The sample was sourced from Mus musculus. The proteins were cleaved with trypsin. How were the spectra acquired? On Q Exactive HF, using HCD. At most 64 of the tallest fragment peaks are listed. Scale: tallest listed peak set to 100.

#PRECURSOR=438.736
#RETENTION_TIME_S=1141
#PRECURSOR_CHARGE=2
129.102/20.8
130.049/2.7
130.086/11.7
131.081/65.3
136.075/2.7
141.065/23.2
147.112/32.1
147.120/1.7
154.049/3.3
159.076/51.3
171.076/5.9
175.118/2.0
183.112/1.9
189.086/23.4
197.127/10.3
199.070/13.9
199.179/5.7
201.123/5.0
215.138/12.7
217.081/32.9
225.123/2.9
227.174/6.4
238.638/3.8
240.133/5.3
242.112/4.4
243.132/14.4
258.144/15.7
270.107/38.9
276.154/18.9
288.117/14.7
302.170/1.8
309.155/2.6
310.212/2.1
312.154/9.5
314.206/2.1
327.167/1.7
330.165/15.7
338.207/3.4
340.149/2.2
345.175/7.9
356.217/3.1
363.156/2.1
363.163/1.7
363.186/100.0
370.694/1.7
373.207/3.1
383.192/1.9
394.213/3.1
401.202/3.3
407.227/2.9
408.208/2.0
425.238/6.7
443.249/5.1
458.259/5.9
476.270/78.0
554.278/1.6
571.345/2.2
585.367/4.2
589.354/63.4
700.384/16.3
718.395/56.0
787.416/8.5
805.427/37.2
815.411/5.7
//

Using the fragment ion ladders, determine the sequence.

Precursor m/z 438.736 at 2+ works out to 875.457 Da neutral mass.

The y series goes from the C-terminus, and its starting value is water plus a proton (19.018):
y1 147.112: +128.094 = K
y2 276.154: +129.042 = E
y3 363.186: +87.032 = S
y4 476.270: +113.084 = L/I
y5 589.354: +113.084 = L/I
y6 718.395: +129.041 = E
y7 805.427: +87.032 = S
The last y ion falls 71.04 short of MH+, which corresponds to A

Reading the b ions from the N-terminus, with a proton (1.007) as the start:
b2 159.076: +158.069 = possibly A + S, or G + T (order not shown)
b3 288.117: +129.041 = E
b4 401.202: +113.085 = L/I

So the match is ASEIISEK, and its mass works out to 875.460 Da. The steps do not tell L from I, so the letters chosen there are not shown by the ladders.

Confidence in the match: secure, 99%
What each peak is: y1-18 at 129.102; y1-17 at 130.086; a2 at 131.081; b2-18 at 141.065; y1 at 147.112; b2 at 159.076; int(IS-18) at 183.112; int(SE-28) at 189.086; int(SE-18) at 199.070; int(II-28) at 199.179; int(IS) at 201.123; int(EI-28) at 215.138; int(SE) at 217.081; int(EI-18) at 225.123; int(II) at 227.174; y4^2+ at 238.638; int(EI) at 243.132; y2-18 at 258.144; b3-18 at 270.107; y2 at 276.154; b3 at 288.117; int(SEI-18) at 312.154; int(IIS) at 314.206; int(SEI) at 330.165; int(EII-18) at 338.207; y3-18 at 345.175; int(EII) at 356.217; y3 at 363.186; a4 at 373.207; b4-18 at 383.192; y7-18^2+ at 394.213; b4 at 401.202; int(SEII) at 443.249; y4-18 at 458.259; y4 at 476.270; y5-18 at 571.345; y5 at 589.354; y6-18 at 700.384; y6 at 718.395; y7-18 at 787.416; y7 at 805.427